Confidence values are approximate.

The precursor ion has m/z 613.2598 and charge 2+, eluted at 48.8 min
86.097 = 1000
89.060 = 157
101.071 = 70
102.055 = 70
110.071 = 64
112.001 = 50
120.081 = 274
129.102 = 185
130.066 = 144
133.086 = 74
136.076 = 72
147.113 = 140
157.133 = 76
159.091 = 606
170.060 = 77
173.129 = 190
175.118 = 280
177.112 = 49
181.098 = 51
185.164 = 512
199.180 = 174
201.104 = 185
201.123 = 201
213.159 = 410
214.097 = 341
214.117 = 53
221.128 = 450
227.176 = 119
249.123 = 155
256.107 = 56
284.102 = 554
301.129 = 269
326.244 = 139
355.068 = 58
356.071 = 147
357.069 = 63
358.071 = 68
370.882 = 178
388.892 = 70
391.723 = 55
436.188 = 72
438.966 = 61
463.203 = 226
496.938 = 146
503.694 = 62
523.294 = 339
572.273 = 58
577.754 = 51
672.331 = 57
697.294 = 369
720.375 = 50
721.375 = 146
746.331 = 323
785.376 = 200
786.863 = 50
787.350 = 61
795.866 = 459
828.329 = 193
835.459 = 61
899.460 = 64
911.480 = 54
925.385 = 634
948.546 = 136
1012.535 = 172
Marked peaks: y1 +K = 147.11; y3 +C(cam)E = 436.19; y6 +GGF = 697.29; y7 +M = 828.33; y8 +P = 925.39; y8 2+ = 463.20; b2 +WN = 301.13; y1-H2O = 129.10; b2-NH3 = 284.10; immonium E = 102.06; immonium F = 120.08; immonium W = 159.09
Best match: WNPMGGFC(cam)EK - 0.98
Mods: carbamidomethylation on C8
Molecular formula: C54H76N14O15S2
Precursor mass error: -0.5 ppm
Explained intensity: 30%
Bond coverage: 5 of 9
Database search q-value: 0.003
Species: Mus musculus
Order taken from the database: W1-N2, G5-F7, C8-E9

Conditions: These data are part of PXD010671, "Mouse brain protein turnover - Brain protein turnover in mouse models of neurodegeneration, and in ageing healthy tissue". The specimen is from Mus musculus. Sample details: medium: heavy lysine (13C6-lysine) diet. Cleaved with trypsin. The fragmentation method was HCD, and the measurements were made on Q Exactive.